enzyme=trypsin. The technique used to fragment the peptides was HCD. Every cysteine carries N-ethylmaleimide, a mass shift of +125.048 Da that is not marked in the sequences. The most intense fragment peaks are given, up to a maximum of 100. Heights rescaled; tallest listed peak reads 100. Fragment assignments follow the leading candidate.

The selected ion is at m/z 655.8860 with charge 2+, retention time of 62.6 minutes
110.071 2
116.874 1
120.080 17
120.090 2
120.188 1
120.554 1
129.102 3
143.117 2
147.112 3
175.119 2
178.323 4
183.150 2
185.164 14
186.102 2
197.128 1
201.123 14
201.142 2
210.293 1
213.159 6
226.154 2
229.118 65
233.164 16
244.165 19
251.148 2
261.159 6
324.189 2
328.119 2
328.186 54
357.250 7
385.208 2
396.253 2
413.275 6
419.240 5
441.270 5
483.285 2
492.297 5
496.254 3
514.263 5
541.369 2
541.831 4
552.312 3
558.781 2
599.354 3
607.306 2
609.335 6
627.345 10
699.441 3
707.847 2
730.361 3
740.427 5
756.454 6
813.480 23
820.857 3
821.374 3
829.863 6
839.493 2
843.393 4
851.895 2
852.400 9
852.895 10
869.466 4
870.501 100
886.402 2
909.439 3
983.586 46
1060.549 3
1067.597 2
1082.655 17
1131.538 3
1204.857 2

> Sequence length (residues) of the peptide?
Number of residues: 14.

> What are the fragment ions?
129.102,y(1)-H2O
147.112,y(1)
185.164,int VI-CO
201.123,a(2)
213.159,int VI
226.154,y(2)-H2O
229.118,b(2)
244.165,y(2)
328.186,b(3)
357.250,y(3)
413.275,a(4)
441.270,b(4)
492.297,y(11)^2+
541.369,y(5)
541.831,y(12)^2+
699.441,y(7)
756.454,y(8)
813.480,y(9)
870.501,y(10)
983.586,y(11)
1067.597,b(12)
1082.655,y(12)

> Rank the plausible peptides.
{"VEVIGGGGTALLPK": "99%"}

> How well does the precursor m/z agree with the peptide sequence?
m/z calculated: 655.8876. Resulting error: -2.4 ppm.

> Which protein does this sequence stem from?
Cytochrome P450 (AAT19DRAFT_15861, A0A2T0A516, Rhodotorula toruloides), residues 481 to 494; the same sequence is also encoded elsewhere (other genes: 1).

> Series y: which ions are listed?
y1, y2, y3, y5, y7, y8, y9, y10, y11 and y12.